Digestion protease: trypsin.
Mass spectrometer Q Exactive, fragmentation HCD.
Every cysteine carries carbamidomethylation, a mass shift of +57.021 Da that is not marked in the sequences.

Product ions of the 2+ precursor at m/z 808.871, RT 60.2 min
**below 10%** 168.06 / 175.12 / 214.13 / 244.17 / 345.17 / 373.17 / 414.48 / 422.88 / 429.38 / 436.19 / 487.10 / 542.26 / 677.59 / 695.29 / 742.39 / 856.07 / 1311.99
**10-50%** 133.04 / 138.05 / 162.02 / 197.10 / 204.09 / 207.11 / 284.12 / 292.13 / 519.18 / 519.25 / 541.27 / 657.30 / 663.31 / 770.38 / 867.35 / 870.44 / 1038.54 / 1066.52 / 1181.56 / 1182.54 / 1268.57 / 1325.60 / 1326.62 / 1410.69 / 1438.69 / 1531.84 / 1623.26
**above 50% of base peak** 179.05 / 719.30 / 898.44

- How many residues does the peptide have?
  A total of 14 residues.

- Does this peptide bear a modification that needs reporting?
  No, none.

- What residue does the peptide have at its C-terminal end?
  C, that is, cysteine.

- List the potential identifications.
  GRPWCLQPADSGLC (99%)

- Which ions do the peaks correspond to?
  imm C(cam) (133.04), y1 (179.05), b2-NH3 (197.10), b2 (214.13), internal-PAD (284.12), y2 (292.13), y4 (436.19), b5 (657.30), b12++ (663.31), y7 (719.30), b6 (770.38), a7 (870.44), b7 (898.44), b9 (1066.52), b10 (1181.56), b11 (1268.57), b12 (1325.60), a13 (1410.69), b13 (1438.69)

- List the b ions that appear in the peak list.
  b2, b5, b6, b7, b9, b10, b11, b12 and b13.

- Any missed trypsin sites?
  No.

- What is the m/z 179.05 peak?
  The peak at m/z 179.05 belongs to y1, i.e. the last residue (C), charge 1+.

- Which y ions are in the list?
  y1, y2, y4 and y7.